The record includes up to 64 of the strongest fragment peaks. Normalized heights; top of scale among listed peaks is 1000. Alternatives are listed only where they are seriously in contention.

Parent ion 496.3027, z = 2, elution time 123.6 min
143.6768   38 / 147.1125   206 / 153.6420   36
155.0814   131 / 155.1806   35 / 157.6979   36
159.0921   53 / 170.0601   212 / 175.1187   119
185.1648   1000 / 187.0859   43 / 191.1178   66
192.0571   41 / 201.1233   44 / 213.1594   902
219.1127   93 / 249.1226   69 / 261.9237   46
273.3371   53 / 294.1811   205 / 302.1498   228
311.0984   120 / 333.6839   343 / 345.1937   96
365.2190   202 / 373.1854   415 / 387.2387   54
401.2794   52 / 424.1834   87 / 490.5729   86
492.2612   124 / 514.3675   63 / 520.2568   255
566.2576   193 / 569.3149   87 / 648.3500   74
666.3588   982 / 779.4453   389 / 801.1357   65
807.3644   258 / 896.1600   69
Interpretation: VLLPGFAFK (very high, 99%)
Explained intensity: 71% | Backbone bonds with an ion: 5 of 8 | Source protein: NADPH:quinone reductase (B9G79_01085, A0A1Z3N456) | Location: 98-106 | Organism: Bdellovibrio bacteriovorus | Observed mass: 990.591 Da | Residues the ladder does not order: V1-L2, P4-F6
Ions assigned: 147.1125 (y1), 155.0814 (PG internal), 185.1648 (a2), 191.1178 (FA-CO internal), 213.1594 (b2), 219.1127 (FA internal), 294.1811 (y2), 302.1498 (PGF internal), 333.6839 (y6++), 365.2190 (y3), 373.1854 (PGFA internal), 520.2568 (PGFAF internal), 666.3588 (y6), 779.4453 (y7)

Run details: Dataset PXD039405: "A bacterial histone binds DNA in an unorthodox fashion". Recorded for this sample: organism: Bdellovibrio bacteriovorus; material: cells; extract: whole cell extract; method: Q Exactive, HCD, 120 min gradient. Cleaved with trypsin. Dissociation method: HCD.